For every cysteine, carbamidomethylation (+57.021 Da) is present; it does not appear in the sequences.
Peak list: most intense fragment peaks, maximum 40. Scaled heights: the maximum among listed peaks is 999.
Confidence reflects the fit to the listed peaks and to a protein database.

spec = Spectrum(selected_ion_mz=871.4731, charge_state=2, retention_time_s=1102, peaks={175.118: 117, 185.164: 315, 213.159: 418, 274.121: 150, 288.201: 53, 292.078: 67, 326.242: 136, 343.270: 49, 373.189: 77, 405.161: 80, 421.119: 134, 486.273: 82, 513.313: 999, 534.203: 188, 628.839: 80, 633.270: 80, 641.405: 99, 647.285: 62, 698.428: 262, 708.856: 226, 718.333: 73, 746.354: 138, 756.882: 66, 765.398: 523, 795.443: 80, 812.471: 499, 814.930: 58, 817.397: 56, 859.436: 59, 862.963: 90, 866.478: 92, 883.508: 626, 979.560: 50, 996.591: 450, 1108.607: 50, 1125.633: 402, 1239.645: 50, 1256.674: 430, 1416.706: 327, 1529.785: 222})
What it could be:
* LVLCMELANGKPQIR, 0.99
Mods: only the fixed ones; Chemical formula: C75H132N22O21S2; Calculated monoisotopic mass: 1740.9379 Da; Precursor mass error: -3.6 ppm; Share of listed intensity explained: 96%; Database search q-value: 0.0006; Protein match: ADAMTS-like protein 2 (Adamtsl2, Q7TSK7); Position in protein: 824-838; Order not fixed by the main ion series: P12-Q13
What each peak is: y1 +R 175.118 | y2 +I 288.201 | y4 +PQ 513.313 | y5 +K 641.405 | y6 +G 698.428 | y7 +N 812.471 | y8 +A 883.508 | y9 +L 996.591 | y10 +E 1125.633 | y11 +M 1256.674 | y11(2+) 628.839 | y12 +C 1416.706 | y12(2+) 708.856 | y13 +L 1529.785 | y13(2+) 765.398 | y14(2+) +V 814.930 | b2 +LV 213.159 | b3 +L 326.242 | b4 +C 486.273 | b6 +ME 746.354 | b7 +L 859.436 | y7-NH3 795.443 | y8-NH3 866.478 | y9-NH3 979.560 | y10-NH3 1108.607 | y11-NH3 1239.645 | y13-NH3(2+) 756.882 | a2 185.164 | parent-NH3(2+) 862.963 | int(LC) 274.121 | int(CM) 292.078 | int(VLC) 373.189 | int(LCM) 405.161 | int(CME) 421.119 | int(LCME) 534.203

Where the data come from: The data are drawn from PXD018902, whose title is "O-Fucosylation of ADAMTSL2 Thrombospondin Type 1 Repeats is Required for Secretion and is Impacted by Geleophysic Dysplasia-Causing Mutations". The origin of the sample is Mus musculus. Recorded for this sample: strain: HEK293T (expression host); material: purified recombinant ADAMTSL2-Myc-6xHis protein. Protein digestion was performed with trypsin. Instrument = Q Exactive; fragmentation = HCD.